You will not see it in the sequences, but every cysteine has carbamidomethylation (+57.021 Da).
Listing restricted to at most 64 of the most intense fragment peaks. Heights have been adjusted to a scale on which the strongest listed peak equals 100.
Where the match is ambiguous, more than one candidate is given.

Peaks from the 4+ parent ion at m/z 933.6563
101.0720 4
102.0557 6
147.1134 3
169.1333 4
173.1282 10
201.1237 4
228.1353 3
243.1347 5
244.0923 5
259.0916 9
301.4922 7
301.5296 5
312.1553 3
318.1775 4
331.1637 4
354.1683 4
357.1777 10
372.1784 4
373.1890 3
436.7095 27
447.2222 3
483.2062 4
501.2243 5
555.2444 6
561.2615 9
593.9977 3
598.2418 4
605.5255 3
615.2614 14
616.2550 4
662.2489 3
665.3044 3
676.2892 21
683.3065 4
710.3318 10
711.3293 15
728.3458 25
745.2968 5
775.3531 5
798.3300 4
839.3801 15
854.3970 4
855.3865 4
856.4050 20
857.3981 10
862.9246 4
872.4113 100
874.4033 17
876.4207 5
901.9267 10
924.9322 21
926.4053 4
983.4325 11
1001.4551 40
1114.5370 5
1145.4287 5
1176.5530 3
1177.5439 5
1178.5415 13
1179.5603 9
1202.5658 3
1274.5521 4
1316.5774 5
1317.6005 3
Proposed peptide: EEIENIQPVDNEQDM[Oxidation]AETNEADSIEPVDNENGK
Confidence in the match: almost certain
Mass error: +1.3 ppm | Bonds covered: 15 of 32 | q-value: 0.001 | Protein's organism: Gallus gallus | Residues the ladder does not order: P8-S23, N31-G32
Assigned peaks: 147.1134 -> y1+ +K, 318.1775 -> y3+ +NG, 447.2222 -> y4+ +E, 561.2615 -> y5+ +N, 676.2892 -> y6+ +D, 775.3531 -> y7+ +V, 872.4113 -> y8+ +P, 436.7095 -> y8++, 1001.4551 -> y9+ +E, 1114.5370 -> y10+ +I, 259.0916 -> b2+ +EE, 372.1784 -> b3+ +I, 501.2243 -> b4+ +E, 615.2614 -> b5+ +N, 728.3458 -> b6+ +I, 856.4050 -> b7+ +Q, 854.3970 -> y8-H2O+, 855.3865 -> y8-NH3+, 354.1683 -> b3-H2O+, 483.2062 -> b4-H2O+, 598.2418 -> b5-NH3+, 710.3318 -> b6-H2O+, 839.3801 -> b7-NH3+, 102.0557 -> a1+, 173.1282 -> int(SI-CO), 201.1237 -> int(SI), 228.1353 -> int(NI), 243.1347 -> int(EI), 244.0923 -> int(EN), 312.1553 -> int(PVD), 357.1777 -> int(IEN), 555.2444 -> int(PVDNE), 101.0720 -> immonium Q

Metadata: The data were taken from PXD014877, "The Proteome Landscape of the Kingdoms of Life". The proteins underwent trypsin digestion. Setup: Q Exactive, HCD.